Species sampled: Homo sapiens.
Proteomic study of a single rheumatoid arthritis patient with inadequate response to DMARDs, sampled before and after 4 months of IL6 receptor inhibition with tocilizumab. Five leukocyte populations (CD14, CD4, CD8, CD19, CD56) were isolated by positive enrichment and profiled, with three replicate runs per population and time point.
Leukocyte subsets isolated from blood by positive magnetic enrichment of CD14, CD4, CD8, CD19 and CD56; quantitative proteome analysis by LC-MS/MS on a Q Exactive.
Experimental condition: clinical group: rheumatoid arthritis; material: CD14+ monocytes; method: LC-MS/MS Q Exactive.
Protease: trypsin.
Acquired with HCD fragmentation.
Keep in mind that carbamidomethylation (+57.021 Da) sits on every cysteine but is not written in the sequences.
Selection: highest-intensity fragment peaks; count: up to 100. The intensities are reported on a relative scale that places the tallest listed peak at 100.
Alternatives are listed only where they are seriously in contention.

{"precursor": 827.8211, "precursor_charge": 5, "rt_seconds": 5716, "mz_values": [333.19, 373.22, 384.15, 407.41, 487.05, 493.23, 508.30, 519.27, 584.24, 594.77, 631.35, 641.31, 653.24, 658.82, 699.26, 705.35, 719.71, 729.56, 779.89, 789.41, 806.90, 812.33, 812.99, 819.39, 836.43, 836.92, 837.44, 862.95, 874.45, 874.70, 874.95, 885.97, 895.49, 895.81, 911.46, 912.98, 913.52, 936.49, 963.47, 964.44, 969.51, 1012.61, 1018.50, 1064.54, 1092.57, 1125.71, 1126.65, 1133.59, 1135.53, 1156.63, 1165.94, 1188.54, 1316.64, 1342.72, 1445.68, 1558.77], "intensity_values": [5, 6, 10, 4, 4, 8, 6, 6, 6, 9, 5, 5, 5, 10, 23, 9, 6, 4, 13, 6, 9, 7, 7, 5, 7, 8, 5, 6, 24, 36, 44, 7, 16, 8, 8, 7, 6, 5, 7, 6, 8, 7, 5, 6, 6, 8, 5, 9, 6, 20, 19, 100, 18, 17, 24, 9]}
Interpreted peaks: y3 = 333.19 | internal-PFK = 373.22 | internal-PGND = 384.15 | b4 = 493.23 | y4 = 519.27 | y9^2+ = 594.77 | y10^2+ = 658.82 | y5 = 705.35 | y12^2+ = 779.89 | y13^2+ = 836.43 | y13^2+ M+1 = 836.92 | y14^2+ = 885.97 | y9 = 1188.54 | y10 = 1316.64 | y11 = 1445.68 | y12 = 1558.77
Best candidate: TLYDFPGNDAEDLPFKKGEILVIIEKPEEQWWSAR picked at isotope +1
Confidence: favoured, 80%
Other candidates: TLYDFPGN[Deamidated]DAEDLPFKKGEILVIIEKPEEQWWSAR, outside chance, 10%
The extra dalton could be deamidation or an isotope peak.
Protein: Crk-like protein (CRKL, P46109) | Position in protein: 130-164 | Protein's organism: Homo sapiens